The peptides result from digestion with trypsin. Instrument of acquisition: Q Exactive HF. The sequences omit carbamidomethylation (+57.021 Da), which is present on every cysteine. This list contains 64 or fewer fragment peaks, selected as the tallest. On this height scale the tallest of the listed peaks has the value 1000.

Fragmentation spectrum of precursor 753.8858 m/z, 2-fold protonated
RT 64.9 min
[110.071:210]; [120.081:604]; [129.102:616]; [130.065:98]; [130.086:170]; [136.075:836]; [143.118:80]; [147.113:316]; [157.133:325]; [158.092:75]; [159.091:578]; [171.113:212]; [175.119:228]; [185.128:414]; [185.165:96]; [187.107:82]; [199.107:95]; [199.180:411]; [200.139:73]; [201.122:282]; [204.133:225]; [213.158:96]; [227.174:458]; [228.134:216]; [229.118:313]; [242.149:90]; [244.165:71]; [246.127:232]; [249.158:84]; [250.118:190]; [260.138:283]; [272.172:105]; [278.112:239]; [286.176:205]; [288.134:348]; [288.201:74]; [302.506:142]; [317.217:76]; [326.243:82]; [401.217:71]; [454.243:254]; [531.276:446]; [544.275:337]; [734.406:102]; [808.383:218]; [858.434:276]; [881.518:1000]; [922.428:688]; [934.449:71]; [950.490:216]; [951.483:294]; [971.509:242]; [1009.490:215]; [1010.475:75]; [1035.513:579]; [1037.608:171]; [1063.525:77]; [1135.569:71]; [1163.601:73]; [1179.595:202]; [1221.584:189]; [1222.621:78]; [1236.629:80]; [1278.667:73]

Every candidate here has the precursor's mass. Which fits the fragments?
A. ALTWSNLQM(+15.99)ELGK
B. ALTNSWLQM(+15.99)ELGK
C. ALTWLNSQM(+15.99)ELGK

C fits best. In terms of matched b and y ions, the counts are 7 for A, 6 for B and 9 for C.

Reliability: confident, 99%
Peak labels: 129.102 y1-H2O+; 130.086 y1-NH3+; 147.113 y1+; 157.133 a2+; 159.091 W immonium; 185.128 b2+; 187.107 y2-NH3+; 204.133 y2+; 286.176 b3+; 317.217 y3+; 401.217 int(LTW); 454.243 b4-H2O+; 808.383 y7+; 858.434 y8-CH4SO+; 922.428 y8+; 971.509 y9-CH4SO+; 1035.513 y9+; 1221.584 y10+
Likely also present: ILVAVNGNVYDVTK (2+), giving 227.174 b2+; 326.243 b3+; 1009.490 y9+; 1179.595 y11+; 1278.667 y12+